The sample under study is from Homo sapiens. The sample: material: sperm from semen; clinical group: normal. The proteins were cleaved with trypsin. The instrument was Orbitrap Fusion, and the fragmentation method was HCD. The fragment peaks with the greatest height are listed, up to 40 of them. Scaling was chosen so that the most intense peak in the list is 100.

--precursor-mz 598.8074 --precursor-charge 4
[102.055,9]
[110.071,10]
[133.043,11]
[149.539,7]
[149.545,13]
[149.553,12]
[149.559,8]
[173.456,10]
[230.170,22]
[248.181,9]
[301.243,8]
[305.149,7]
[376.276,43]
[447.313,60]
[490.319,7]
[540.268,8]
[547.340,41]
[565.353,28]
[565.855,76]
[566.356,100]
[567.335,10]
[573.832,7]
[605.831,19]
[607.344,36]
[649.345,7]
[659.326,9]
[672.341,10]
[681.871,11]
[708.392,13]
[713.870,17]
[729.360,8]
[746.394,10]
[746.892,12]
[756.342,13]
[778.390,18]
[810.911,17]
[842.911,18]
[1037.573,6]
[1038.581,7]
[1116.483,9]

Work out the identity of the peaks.
imm E (102.055) | imm C(cam) (133.043) | whole tag (230.170) | y1+ (376.276) | y2+ (447.313) | b2+ (540.268) | b6++ (605.831) | y3+ (607.344) | b7++ (649.345) | y4+ (708.392) | b8++ (713.870) | b4+ (756.342) | b9++ (778.390) | b10++ (842.911)

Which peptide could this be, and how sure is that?
[TMT6plex]-M[Oxidation]YSEPK[TMT6plex]SEEETC[Carbamidomethyl]AK[TMT6plex] 0.99

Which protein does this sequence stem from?
A-kinase anchor protein 3 (AKAP3, O75969), residues 434 to 447.

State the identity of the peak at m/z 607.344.
m/z 607.344 represents y3+, namely the last 3 residues (CAK), charge 1+.

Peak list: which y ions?
y1, y2, y3 and y4.

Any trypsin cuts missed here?
1, located after K6.